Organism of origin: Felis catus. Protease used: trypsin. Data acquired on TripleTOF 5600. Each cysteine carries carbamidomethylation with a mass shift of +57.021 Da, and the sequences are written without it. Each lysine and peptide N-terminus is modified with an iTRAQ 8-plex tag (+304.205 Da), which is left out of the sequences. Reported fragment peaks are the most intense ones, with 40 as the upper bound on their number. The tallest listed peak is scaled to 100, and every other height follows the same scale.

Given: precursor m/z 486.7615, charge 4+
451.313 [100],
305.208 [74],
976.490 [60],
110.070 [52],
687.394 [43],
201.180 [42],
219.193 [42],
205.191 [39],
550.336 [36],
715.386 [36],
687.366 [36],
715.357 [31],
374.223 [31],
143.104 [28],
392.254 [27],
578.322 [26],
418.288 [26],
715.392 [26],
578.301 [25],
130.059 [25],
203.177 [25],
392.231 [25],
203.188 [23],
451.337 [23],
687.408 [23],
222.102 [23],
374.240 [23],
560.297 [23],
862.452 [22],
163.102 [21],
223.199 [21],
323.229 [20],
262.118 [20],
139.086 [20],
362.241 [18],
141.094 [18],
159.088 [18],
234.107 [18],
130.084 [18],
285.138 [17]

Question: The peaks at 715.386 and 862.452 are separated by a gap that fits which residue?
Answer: The separation is 147.066, consistent with phenylalanine (F) at residue mass 147.068.

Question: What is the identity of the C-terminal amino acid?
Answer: K = lysine.

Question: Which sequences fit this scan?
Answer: SWHFNFQEIK, probability 90%

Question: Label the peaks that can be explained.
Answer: 451.313 is y1, 578.322 is b2, 715.386 is b3, 862.452 is b4, 976.490 is b5, 550.336 is a2, 687.394 is a3, 110.070 is immonium H